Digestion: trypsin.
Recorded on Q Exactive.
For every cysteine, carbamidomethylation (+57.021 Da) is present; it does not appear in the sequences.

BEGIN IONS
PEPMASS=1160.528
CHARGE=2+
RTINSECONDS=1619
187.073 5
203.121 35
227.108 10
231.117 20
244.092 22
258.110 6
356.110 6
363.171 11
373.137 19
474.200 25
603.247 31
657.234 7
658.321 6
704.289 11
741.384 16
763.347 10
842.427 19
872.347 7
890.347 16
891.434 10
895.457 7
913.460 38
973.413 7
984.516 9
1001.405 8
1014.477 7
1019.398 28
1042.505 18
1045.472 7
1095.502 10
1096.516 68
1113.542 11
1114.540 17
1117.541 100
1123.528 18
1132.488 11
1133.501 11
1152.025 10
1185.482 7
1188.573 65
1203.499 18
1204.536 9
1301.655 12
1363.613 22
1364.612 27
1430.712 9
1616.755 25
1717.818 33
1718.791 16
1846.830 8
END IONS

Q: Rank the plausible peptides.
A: MVDQETGEEIAPEKKEETAEG (prob. 0.99)

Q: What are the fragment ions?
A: y10 = 1117.54, y11 = 1188.57, a2 = 203.12, y16 = 1717.82, b5 = 603.25, b9 = 1019.40, y15 = 1616.76, b4 = 474.20, int(DQ) = 244.09, b2 = 231.12, int(DQE) = 373.14, b11 = 1203.50, b8 = 890.35, y12 = 1301.66, b6 = 704.29, b10 iso1 = 1133.50, b10 = 1132.49, p-17(2+) = 1152.03, y8 = 891.43, y7 = 763.35, y13 = 1430.71, y17 = 1846.83, b9-18 = 1001.41, y19(2+) = 1045.47, b18-17(2+) = 1014.48, b8-18 = 872.35, y3-18 = 258.11, y2-18 = 187.07

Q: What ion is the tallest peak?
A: At m/z 1117.541 the ion is y10, which denotes the last 10 residues (PEKKEETAEG), charge 1+.

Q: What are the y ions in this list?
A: y7, y8, y10, y11, y12, y13, y15, y16, y17 and y19.